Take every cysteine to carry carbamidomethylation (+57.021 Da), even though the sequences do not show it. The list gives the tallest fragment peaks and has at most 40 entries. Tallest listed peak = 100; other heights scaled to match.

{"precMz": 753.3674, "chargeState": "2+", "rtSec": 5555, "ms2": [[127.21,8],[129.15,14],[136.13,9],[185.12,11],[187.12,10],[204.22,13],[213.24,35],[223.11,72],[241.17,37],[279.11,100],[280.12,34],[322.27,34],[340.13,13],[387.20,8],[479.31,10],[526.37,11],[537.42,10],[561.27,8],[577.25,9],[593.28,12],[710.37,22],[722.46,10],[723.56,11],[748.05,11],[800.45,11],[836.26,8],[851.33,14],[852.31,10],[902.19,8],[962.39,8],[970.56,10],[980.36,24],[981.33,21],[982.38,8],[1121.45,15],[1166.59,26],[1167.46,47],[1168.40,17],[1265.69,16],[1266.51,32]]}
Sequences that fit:
- [Delta:H(2)C(2)]-ITVWEEENFQGK [fairly confident, 85%]
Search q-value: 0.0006
From protein: Beta-crystallin A2 (cryba2a, Q6IQU2)
Residues whose order the peaks leave open: I1-T2, F9-Q10, G11-K12
Peaks accounted for:
129.15: y1-H2O
187.12: y2-NH3
204.22: y2
213.24: a2
223.11: b2-H2O
241.17: b2
322.27: b3-H2O
340.13: b3
479.31: y4
526.37: b4
593.28: y5
722.46: y6
851.33: y7
852.31: y7+i
962.39: y8-H2O
980.36: y8
1166.59: y9
1265.69: y10

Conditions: Taxonomy: Danio rerio. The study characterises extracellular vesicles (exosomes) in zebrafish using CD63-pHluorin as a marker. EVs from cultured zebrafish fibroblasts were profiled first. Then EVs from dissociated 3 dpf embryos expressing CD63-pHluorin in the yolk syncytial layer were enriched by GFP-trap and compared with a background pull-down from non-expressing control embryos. Recorded for this sample: material: extracellular vesicles. For digestion, trypsin was used. The instrument was LTQ Orbitrap, and the fragmentation method was HCD. The fragment scans are low resolution (about ±0.5 m/z).